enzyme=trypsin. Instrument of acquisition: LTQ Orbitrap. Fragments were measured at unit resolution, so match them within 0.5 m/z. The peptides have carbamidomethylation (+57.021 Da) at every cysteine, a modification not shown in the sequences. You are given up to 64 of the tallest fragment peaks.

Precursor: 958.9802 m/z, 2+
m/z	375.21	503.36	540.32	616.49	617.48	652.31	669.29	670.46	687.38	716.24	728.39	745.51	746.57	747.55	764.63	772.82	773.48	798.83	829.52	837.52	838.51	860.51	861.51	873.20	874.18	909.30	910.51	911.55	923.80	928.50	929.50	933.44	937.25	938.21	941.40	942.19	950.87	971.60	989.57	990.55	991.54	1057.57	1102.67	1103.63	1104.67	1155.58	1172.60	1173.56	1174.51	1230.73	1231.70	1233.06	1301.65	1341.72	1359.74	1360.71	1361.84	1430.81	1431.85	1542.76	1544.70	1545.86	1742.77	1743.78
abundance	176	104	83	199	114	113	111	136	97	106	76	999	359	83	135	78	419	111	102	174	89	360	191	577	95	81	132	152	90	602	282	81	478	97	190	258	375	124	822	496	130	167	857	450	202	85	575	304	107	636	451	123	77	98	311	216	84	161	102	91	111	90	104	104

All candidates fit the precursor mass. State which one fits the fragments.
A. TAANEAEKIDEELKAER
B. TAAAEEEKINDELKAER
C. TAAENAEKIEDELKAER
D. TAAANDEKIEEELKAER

The answer is C. b and y ions matched to peaks: 19 for A, 12 for B, 22 for C and 12 for D.

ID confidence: 0.99
Annotated peaks: {"375.21": "y3", "503.36": "y4", "616.49": "y5", "745.51": "y6", "860.51": "y7", "989.57": "y8", "1102.67": "y9", "1230.73": "y10", "1359.74": "y11", "1430.81": "y12", "772.82": "y13^2", "837.52": "y14^2", "873.20": "y15^2", "687.38": "b7", "928.50": "b9", "1057.57": "b10", "1172.60": "b11", "1301.65": "b12", "1542.76": "b14", "1742.77": "b16", "728.39": "y6-NH3", "971.60": "y8-H2O", "1341.72": "y11-H2O", "540.32": "b6-H2O", "669.29": "b7-H2O", "670.46": "b7-NH3", "910.51": "b9-H2O", "911.55": "b9-NH3", "1155.58": "b11-NH3", "950.87": "precursor-NH3^2", "746.57": "y6 M+1", "861.51": "y7 M+1", "929.50": "b9 M+1", "990.55": "y8 M+1", "1103.63": "y9 M+1", "1173.56": "b11 M+1", "1231.70": "y10 M+1", "1360.71": "y11 M+1", "1431.85": "y12 M+1", "1743.78": "b16 M+1"}